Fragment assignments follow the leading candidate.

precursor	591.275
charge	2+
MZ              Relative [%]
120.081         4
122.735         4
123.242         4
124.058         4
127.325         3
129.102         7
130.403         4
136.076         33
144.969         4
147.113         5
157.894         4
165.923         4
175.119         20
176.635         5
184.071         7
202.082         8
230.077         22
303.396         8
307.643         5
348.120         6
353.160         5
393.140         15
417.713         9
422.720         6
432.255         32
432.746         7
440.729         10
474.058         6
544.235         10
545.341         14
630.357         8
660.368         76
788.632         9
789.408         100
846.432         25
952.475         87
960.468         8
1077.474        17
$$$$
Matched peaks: 789.41 y7, 952.48 y8, 660.37 y6, 136.08 Imm-Y, 432.26 y4, 230.08 b2, 175.12 y1, 393.14 b3, 545.34 y5, 202.08 a2
Peptide: NDYEDLTVGR
Estimated probability: 0.99
Modified residues: none; Molecular formula: C49H76N14O20; Calculated mass: 1180.5360 Da; Explained intensity: 67%; Bonds covered: 6 of 9; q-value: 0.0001

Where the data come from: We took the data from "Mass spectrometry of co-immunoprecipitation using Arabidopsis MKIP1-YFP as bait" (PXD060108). Sample from Arabidopsis thaliana. Experimental condition: strain: Col-0; extract: anti-YFP co-immunoprecipitate. Proteolysis: trypsin. Instrument | Q Exactive. Peaks come from MaxQuant's processed lists, in which most multiply charged fragments are given as 1+.